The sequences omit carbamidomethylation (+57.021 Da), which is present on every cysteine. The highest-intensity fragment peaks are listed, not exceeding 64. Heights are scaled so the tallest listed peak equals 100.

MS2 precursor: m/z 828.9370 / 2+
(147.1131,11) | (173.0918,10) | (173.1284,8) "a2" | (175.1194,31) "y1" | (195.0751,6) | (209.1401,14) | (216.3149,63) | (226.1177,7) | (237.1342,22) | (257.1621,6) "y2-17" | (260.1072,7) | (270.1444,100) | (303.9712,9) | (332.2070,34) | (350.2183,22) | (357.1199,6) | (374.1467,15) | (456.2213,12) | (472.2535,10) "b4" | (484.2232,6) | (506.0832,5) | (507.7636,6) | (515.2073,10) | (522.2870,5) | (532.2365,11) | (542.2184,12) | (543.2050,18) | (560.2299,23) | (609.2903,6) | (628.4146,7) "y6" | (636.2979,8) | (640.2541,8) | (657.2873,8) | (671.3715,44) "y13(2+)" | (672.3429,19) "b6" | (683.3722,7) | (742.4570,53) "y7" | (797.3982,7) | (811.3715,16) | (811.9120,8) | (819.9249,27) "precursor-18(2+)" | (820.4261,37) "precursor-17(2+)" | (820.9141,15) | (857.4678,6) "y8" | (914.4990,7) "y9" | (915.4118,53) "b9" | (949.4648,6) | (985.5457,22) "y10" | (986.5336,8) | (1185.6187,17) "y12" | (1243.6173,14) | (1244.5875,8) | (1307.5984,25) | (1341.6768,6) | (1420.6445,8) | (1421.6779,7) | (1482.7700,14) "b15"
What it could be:
  SLDRAEAGDNLGALVR: confident, 99%
PTMs: none | Monoisotopic mass: 1655.8591 Da | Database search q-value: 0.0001 | Protein match: Elongation factor Tu, mitochondrial (TUFM, P49410) | Residues: 312-327 | Protein's organism: Bos taurus | Observed mass: 1655.859 Da

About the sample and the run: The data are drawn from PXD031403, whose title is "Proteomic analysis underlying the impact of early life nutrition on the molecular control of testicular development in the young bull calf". Source organism: Bos taurus. Conditions of this sample: material: testes parenchyma. Proteolysis was carried out with trypsin. Tandem mass spectra were obtained on Q Exactive by means of HCD fragmentation.